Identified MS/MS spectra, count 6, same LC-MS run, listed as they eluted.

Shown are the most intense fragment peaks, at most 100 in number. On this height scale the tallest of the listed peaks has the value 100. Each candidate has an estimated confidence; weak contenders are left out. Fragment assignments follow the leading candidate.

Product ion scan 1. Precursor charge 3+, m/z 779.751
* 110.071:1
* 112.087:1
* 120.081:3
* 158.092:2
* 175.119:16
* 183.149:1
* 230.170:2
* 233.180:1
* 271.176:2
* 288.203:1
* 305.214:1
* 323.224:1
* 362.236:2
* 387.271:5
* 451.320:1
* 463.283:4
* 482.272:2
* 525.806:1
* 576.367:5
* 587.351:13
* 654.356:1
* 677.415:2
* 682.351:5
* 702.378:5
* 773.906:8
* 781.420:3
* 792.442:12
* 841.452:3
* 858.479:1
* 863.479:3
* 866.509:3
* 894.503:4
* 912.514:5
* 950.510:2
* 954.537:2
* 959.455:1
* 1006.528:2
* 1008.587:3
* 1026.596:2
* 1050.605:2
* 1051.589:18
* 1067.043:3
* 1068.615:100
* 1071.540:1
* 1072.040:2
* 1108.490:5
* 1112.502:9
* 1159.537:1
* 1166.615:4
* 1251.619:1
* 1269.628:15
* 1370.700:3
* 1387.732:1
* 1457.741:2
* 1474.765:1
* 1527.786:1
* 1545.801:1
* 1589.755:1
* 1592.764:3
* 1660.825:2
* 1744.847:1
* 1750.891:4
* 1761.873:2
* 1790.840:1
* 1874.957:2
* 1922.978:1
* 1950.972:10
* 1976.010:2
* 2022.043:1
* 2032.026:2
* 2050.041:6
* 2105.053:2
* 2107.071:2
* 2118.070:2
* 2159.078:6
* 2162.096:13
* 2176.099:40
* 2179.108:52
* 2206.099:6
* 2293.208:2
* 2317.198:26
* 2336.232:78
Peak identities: 112.087 is Imm-R-NH3, 120.081 is Imm-F, 158.092 is y_1-NH3, 175.119 is y_1, 271.176 is y_2-NH3, 288.203 is y_2, 305.214 is tag ion, 362.236 is b_1, 387.271 is y_3, 463.283 is b_2, 482.272 is internal DPLR, 525.806 is y_9-H2O²⁺, 576.367 is b_3, 587.351 is y_5, 677.415 is b_4, 682.351 is internal PLRDAE, 702.378 is y_6, 792.442 is b_5, 841.452 is y_7-NH3, 858.479 is y_7, 863.479 is b_6, 950.510 is b_7, 954.537 is y_8-NH3, 1050.605 is y_9-H2O, 1051.589 is y_9-NH3, 1068.615 is y_9, 1166.615 is y_10-NH3, 1251.619 is b_10-H2O, 1269.628 is b_10, 1370.700 is y_12-NH3, 1387.732 is y_12, 1457.741 is y_13-NH3, 1474.765 is y_13, 1527.786 is y_14-H2O, 1545.801 is y_14, 1660.825 is y_15, 1744.847 is y_16-NH3, 1750.891 is b_14, 1761.873 is y_16, 1874.957 is y_17, 1922.978 is a_16, 1950.972 is b_16, 1976.010 is y_18, 2022.043 is a_17, 2032.026 is b_17-H2O, 2050.041 is b_17
Rank 1: (tmtpro)-GTITDASGFDPLRDAEVLR
Confidence in the match: 99%
Close rivals: none
Modified residues: a TMTpro tag on the N-terminus
Formula: C95[13C]7H166N26[15N]2O34
Share of listed intensity explained: 48%
Cleavages seen: 14 of 18
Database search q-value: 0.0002
Taxon: Rattus norvegicus
Order not fixed by the main ion series: G8-D10, P11-L12, A15-E16

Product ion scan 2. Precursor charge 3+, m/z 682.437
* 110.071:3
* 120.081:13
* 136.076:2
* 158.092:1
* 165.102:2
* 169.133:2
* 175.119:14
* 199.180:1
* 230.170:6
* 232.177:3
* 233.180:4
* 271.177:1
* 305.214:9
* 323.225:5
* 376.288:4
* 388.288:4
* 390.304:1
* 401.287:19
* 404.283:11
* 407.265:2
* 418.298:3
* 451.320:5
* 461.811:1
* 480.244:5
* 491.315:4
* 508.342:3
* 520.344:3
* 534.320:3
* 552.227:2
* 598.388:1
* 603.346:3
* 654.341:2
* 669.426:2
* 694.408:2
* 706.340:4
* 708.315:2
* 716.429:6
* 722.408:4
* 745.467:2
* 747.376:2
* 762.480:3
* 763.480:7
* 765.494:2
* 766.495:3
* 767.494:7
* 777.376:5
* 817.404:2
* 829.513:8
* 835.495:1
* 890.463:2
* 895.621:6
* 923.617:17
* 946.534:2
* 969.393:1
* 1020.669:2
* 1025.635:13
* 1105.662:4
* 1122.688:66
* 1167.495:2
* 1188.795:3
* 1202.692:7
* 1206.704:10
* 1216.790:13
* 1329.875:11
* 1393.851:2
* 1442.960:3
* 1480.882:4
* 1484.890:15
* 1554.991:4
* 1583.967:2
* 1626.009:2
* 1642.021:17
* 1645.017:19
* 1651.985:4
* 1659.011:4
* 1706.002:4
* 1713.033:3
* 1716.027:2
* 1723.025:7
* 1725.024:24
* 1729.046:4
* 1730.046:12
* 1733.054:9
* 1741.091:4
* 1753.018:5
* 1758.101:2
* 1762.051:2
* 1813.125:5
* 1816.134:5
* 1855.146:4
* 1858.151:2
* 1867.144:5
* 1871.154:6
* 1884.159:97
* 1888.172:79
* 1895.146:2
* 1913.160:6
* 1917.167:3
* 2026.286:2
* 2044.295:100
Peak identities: 158.092 is y_1-NH3, 175.119 is y_1, 271.177 is y_2-NH3, 305.214 is tag ion, 376.288 is a_1, 401.287 is y_3, 404.283 is b_1, 407.265 is internal PPVI, 491.315 is b_2, 603.346 is y_5, 716.429 is y_6, 765.494 is b_9²⁺, 829.513 is y_7, 895.621 is a_3, 923.617 is b_3, 1020.669 is b_4, 1025.635 is y_9, 1105.662 is y_10-NH3, 1122.688 is y_10, 1188.795 is a_6, 1216.790 is b_6, 1329.875 is b_7, 1442.960 is b_8, 1554.991 is y_11, 1642.021 is y_12, 1645.017 is b_10, 1758.101 is b_11
Rank 1: (tmtpro)-VSK(tmtpro)PPVIISDLIR
Confidence in the match: 99%
Close rivals: none
Modified residues: a TMTpro tag on the N-terminus and a TMTpro tag on K3
Formula: C82[13C]14H167N19[15N]4O24
Share of listed intensity explained: 32%
Cleavages seen: 11 of 12
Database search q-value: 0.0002
Taxon: Rattus norvegicus
Order not fixed by the main ion series: P5-V6

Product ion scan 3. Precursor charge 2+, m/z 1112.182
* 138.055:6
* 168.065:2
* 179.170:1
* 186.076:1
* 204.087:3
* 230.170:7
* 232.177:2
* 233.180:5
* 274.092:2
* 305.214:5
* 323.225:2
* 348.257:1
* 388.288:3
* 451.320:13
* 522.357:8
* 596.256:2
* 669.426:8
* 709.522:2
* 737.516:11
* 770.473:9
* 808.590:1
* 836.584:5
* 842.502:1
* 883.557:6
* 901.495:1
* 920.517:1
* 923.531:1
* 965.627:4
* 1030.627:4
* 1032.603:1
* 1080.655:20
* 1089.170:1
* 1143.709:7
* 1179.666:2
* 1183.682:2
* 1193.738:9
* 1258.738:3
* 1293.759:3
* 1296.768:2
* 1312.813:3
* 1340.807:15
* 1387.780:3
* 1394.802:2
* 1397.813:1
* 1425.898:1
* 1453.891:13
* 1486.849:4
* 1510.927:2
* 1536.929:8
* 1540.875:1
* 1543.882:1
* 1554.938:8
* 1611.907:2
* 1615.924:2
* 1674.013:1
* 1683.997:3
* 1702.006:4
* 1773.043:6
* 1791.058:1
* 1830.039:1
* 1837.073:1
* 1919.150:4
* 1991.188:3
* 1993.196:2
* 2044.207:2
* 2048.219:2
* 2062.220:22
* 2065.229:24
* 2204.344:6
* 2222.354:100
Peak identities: 305.214 is tag ion, 451.320 is y_1, 522.357 is y_2, 669.426 is y_3, 709.522 is a_1, 737.516 is b_1, 770.473 is y_4, 808.590 is a_2, 836.584 is b_2, 842.502 is b_9-H2O²⁺, 883.557 is y_5, 965.627 is b_3, 1030.627 is y_6, 1080.655 is b_4, 1143.709 is y_7, 1193.738 is b_5, 1258.738 is y_8, 1312.813 is a_6, 1340.807 is b_6, 1387.780 is y_9, 1425.898 is a_7, 1453.891 is b_7, 1486.849 is y_10, 1536.929 is b_8-H2O, 1554.938 is b_8, 1674.013 is a_9, 1683.997 is b_9-H2O, 1702.006 is b_9, 1773.043 is b_10
Rank 1: (tmtpro)-K(tmtpro)VEDLFLTFAK(tmtpro)
Confidence in the match: 99%
Close rivals: none
Modified residues: a TMTpro tag on the N-terminus, a TMTpro tag on K1 and a TMTpro tag on K11
Formula: C87[13C]21H174N16[15N]6O26
Share of listed intensity explained: 45%
Cleavages seen: 10 of 10
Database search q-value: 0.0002
Order not fixed by the main ion series: none

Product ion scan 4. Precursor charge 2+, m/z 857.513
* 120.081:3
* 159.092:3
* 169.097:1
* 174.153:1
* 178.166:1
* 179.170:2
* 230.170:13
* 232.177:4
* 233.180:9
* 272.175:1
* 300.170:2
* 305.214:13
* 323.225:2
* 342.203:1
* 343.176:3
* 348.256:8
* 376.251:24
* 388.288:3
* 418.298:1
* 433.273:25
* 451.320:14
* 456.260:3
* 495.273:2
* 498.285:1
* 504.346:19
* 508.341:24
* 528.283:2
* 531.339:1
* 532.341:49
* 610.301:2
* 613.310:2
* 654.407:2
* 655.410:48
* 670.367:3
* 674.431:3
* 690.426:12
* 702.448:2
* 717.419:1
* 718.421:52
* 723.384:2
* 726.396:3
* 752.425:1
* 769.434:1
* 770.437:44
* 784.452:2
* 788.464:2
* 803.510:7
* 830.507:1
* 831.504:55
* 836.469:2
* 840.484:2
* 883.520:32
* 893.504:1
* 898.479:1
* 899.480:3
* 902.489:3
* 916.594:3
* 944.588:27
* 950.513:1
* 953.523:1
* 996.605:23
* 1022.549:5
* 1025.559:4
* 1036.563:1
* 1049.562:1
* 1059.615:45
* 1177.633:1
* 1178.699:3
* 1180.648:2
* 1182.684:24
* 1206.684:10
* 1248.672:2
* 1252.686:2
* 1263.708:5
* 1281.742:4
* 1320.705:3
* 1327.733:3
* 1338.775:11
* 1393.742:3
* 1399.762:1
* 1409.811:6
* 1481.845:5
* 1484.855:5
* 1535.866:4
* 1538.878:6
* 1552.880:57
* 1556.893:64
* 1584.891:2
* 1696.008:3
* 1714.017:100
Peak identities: 120.081 is Imm-F, 159.092 is Imm-W, 272.175 is internal WL-CO, 300.170 is internal WL, 305.214 is tag ion, 342.203 is internal LID, 343.176 is internal GVW, 348.256 is a_1, 376.251 is b_1, 433.273 is b_2, 451.320 is y_1, 456.260 is internal GVWL, 504.346 is a_3, 508.341 is y_2, 528.283 is internal WLID, 532.341 is b_3, 655.410 is y_3, 690.426 is a_4, 718.421 is b_4, 752.425 is y_4-H2O, 770.437 is y_4, 803.510 is a_5, 831.504 is b_5, 883.520 is y_5, 916.594 is a_6, 944.588 is b_6, 996.605 is y_6, 1059.615 is b_7, 1182.684 is y_7, 1206.684 is b_8, 1263.708 is b_9, 1281.742 is y_8, 1338.775 is y_9, 1714.017 is precursor
Rank 1: (tmtpro)-AGVWLIDFGK(tmtpro)
Confidence in the match: 99%
Close rivals: none
Modified residues: a TMTpro tag on the N-terminus and a TMTpro tag on K10
Formula: C70[13C]14H130N14[15N]4O19
Share of listed intensity explained: 73%
Cleavages seen: 9 of 9
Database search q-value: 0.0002
Taxon: Rattus norvegicus
Order not fixed by the main ion series: none

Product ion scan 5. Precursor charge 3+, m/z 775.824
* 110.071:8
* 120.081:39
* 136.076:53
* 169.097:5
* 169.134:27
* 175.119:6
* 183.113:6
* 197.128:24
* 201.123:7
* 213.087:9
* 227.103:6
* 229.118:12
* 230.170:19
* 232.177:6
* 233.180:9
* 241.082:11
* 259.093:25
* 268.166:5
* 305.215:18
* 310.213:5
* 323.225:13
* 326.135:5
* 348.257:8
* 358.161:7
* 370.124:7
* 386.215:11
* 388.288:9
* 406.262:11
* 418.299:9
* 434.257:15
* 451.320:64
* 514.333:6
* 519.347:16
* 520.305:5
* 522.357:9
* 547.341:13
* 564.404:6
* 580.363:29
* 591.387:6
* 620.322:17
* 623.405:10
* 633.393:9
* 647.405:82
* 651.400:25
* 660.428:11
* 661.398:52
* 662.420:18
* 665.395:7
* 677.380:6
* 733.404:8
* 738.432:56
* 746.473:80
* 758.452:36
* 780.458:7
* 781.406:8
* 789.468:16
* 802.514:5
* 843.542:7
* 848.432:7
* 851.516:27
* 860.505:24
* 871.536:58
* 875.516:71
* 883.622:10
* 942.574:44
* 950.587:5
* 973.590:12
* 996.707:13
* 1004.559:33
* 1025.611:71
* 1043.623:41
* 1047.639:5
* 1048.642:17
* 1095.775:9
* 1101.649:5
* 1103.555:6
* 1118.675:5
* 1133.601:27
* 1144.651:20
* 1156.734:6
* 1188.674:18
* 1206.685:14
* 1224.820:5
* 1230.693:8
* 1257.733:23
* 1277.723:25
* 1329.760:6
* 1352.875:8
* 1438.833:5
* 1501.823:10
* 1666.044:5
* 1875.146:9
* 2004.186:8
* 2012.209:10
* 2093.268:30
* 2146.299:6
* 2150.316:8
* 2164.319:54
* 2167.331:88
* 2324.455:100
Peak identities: 305.215 is tag ion, 406.262 is a_1, 434.257 is b_1, 451.320 is y_1, 519.347 is a_2, 547.341 is b_2, 660.428 is b_3, 789.468 is b_4, 860.505 is b_5, 883.622 is y_2, 973.590 is b_6, 996.707 is y_3, 1095.775 is y_4, 1101.649 is b_7, 1224.820 is y_5, 1230.693 is b_8, 1329.760 is b_9, 1352.875 is y_6, 1666.044 is y_9, 1875.146 is b_11
Rank 1: (tmtpro)-ELIEALQEVLK(tmtpro)K(tmtpro)
Confidence in the match: 90%
Close rivals: none
Modified residues: a TMTpro tag on the N-terminus, a TMTpro tag on K11 and a TMTpro tag on K12
Formula: C88[13C]21H188N18[15N]6O29
Share of listed intensity explained: 14%
Cleavages seen: 11 of 11
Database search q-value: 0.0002
Taxon: Rattus norvegicus
Order not fixed by the main ion series: none

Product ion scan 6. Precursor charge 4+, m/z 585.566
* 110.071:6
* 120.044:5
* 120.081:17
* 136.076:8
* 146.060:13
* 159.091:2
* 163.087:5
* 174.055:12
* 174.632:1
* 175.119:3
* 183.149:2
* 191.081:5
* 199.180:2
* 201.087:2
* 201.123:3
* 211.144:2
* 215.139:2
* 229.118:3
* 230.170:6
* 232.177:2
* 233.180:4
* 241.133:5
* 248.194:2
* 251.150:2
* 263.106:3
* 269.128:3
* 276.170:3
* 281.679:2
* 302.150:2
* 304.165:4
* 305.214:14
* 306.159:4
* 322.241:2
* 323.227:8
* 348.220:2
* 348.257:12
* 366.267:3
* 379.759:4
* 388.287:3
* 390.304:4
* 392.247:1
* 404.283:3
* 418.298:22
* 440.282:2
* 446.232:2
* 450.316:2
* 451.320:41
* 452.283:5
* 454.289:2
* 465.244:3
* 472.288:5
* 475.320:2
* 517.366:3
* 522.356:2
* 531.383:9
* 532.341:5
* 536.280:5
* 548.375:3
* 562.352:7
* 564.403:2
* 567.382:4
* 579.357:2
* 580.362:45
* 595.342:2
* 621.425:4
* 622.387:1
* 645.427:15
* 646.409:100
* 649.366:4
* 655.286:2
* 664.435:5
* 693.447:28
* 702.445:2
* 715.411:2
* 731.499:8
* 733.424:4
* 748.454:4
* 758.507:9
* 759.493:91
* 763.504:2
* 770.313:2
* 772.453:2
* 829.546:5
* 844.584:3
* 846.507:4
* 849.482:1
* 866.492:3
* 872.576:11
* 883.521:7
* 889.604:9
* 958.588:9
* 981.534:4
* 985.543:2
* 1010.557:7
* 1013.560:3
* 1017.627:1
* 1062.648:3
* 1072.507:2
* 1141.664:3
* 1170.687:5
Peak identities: 120.081 is Imm-F, 175.119 is y_1, 305.214 is tag ion, 306.159 is y_2, 390.304 is a_1, 418.298 is b_1, 655.286 is y_5, 715.411 is b_4-H2O, 733.424 is b_4, 770.313 is y_6, 846.507 is b_5
Rank 1: (tmtpro)-LPMSIIIVGVGNADFSDMR
Confidence in the match: 90%
Close rivals: none
Modified residues: a TMTpro tag on the N-terminus
Formula: C97[13C]7H172N24[15N]2O30S2
Share of listed intensity explained: 11%
Cleavages seen: 7 of 18
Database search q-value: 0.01
Taxon: Rattus norvegicus
Order not fixed by the main ion series: P2-S4, I6-A13, F15-D17

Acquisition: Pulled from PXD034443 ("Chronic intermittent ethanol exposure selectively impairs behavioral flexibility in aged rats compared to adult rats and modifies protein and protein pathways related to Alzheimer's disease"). The sample derives from Rattus norvegicus. Sample details: material: hippocampus; time: aged (70 weeks old at start); tmt mix: ethanol gavage and water gavage rats; fraction: 20. Digested with trypsin. Measurements were performed with Q Exactive HF as the instrument.